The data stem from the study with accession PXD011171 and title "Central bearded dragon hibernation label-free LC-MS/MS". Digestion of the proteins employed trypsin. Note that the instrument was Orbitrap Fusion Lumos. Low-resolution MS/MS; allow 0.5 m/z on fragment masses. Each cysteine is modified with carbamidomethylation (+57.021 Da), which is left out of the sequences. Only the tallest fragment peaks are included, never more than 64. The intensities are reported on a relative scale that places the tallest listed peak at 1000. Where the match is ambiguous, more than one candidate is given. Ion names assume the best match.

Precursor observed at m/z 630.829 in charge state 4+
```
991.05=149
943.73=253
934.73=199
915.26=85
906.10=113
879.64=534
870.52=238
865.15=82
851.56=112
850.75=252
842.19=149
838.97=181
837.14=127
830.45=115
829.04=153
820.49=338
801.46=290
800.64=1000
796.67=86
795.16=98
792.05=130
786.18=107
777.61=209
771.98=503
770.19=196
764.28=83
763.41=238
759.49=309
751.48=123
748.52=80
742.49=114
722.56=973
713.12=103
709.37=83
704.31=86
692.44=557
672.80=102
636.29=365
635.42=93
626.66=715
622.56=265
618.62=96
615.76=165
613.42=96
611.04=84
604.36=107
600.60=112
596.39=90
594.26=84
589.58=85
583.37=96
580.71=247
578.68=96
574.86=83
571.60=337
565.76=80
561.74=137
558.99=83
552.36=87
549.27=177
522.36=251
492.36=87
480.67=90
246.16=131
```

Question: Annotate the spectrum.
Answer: 246.16 -> y2 +VK | 522.36 -> y4 +FE | 635.42 -> y5 +L | 692.44 -> y6 +G | 763.41 -> y7 +A | 820.49 -> y8 +G | 600.60 -> b10^2 | 722.56 -> b12^2 +ED | 771.98 -> b13^2 +V | 800.64 -> b14^2 +G | 879.64 -> b16^2 +TG | 915.26 -> b17^2 +A | 943.73 -> b18^2 +G | 759.49 -> b21^3 +LFE | 906.10 -> b17-18^2 | 626.66 -> prec-18^4 | 764.28 -> y7+i

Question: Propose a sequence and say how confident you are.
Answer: IVSRTDELREEDVGTGAGLFEVK - very high

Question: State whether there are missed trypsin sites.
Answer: Number missed: 2, directly after R4 and R9.

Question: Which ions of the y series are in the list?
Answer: y2, y4, y5, y6, y7 and y8.

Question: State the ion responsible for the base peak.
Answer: m/z: 800.64 | Ion: b14^2 | Description: the first 14 residues (IVSRTDELREEDVG), charge 2+